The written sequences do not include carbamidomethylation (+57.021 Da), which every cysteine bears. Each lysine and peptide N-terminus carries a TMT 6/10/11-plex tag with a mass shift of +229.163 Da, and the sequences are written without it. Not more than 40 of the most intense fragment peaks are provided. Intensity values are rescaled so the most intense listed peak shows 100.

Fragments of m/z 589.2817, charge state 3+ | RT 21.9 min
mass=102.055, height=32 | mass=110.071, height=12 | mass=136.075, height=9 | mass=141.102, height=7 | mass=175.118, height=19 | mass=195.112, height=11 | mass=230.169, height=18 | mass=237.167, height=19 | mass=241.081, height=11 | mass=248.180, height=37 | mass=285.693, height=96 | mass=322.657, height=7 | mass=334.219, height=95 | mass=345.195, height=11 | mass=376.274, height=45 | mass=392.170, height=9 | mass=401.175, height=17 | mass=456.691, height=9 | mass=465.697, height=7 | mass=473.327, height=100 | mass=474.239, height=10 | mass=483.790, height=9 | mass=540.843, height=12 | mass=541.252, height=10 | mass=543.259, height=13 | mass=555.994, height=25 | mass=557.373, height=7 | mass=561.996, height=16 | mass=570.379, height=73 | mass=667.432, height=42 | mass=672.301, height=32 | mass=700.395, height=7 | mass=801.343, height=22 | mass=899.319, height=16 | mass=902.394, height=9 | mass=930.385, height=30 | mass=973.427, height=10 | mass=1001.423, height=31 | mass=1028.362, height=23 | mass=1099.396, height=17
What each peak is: 102.06 is immonium E, 195.11 is int PP, 230.17 is cleaved tag, 237.17 is y2(2+), 285.69 is y3(2+), 334.22 is y4(2+), 345.20 is b1, 376.27 is y1, 473.33 is y2, 474.24 is b2, 543.26 is b3-H3PO4, 570.38 is y3, 667.43 is y4, 672.30 is b4-H3PO4, 801.34 is b5-H3PO4, 899.32 is b5, 930.39 is b6-H3PO4, 1001.42 is b7-H3PO4, 1028.36 is b6, 1099.40 is b7
Rank 1: DES(+79.97)EEEAPPPK (99%)
Formula: C67[13C]8H119N14[15N]2O30P
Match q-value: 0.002
Taxon: Danio rerio
Observed mass: 1764.823 Da
Cleavage: one end was not made by the enzyme

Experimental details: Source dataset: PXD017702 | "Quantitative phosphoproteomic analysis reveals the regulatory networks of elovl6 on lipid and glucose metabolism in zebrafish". Sample: Danio rerio. Conditions of this sample: material: liver; extract: IMAC phosphopeptide enrichment; tmt mix: wild type and elovl6 knockout livers. The protein sample was treated with trypsin for digestion. The instrument in this experiment was Q Exactive Plus; ions were fragmented by HCD.